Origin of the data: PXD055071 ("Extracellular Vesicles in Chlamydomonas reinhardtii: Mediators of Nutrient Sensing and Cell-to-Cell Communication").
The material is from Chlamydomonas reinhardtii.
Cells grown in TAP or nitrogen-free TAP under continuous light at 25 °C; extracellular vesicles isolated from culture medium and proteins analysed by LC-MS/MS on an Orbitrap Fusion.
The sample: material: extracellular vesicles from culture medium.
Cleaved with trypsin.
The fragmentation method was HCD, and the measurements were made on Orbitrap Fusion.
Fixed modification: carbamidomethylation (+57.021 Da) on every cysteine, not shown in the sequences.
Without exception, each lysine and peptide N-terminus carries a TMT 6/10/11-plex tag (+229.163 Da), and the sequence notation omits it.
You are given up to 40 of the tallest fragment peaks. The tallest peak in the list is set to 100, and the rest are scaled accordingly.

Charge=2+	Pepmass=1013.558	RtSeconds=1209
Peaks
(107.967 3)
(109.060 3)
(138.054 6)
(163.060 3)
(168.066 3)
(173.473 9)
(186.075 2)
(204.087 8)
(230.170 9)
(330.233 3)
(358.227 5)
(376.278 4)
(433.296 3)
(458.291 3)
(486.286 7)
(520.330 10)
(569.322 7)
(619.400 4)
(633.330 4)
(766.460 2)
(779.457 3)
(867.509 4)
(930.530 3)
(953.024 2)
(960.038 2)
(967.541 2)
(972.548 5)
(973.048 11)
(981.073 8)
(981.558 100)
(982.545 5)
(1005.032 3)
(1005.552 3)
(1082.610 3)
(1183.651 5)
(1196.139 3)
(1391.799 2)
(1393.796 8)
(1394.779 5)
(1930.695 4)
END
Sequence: QQM(ox)PITSQTFVSGK (prob. 99%)
PTMs: oxidation on M3
Molecular formula: C83[13C]8H150N20[15N]2O27S
Theoretical neutral mass: 2025.0971 Da
Intensity explained: 68%
Bonds covered: 11 of 13
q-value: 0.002
Protein match: FAS1 domain-containing protein (CHLRE_09g393450v5, A0A2K3DDB9)
Location: 1237-1250
Organism: Chlamydomonas reinhardtii
Observed mass: 2025.101 Da
Fragment matches: 981.558: precursor-CH4SO++ | 520.330: y3 | 230.170: cleaved tag | 1393.796: y11 | 486.286: b2 | 569.322: b3-CH4SO | 358.227: b1 | 1183.651: y9 | 867.509: y6 | 376.278: y1 | 619.400: y4 | 633.330: b3 | 1082.610: y8 | 779.457: b5-CH4SO | 1005.032: precursor-NH3++ | 433.296: y2 | 330.233: a1 | 458.291: a2 | 766.460: y5 | 967.541: b7-CH4SO